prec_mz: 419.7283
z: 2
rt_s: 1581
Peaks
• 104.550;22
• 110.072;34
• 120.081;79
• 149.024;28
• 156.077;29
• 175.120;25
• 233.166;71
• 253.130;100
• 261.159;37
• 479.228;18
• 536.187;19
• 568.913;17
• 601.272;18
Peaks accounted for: y1 156.08 | y2 253.13 | y4 479.23 | b2 261.16 | a2 233.17 | imm(H) 110.07 | imm(F) 120.08
Interpretation: LFVPEPH, 98%
Mods: none | Molecular formula: C41H59N9O10 | Explained intensity: 74% | Measured neutral mass: 837.442 Da | Order not fixed by the main ion series: L1-F2, P4-E5

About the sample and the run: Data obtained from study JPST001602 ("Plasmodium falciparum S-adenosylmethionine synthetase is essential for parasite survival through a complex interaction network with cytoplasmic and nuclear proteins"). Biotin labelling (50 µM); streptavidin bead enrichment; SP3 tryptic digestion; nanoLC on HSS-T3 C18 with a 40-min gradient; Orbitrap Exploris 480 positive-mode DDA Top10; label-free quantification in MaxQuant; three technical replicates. Sample details: organism: Plasmodium falciparum; strain: NF54; extract: streptavidin pull-down of biotinylated proteins; method: nanoLC-MS/MS Orbitrap Exploris 480 DDA positive mode. The protein sample was treated with trypsin for digestion. The fragmentation method was HCD.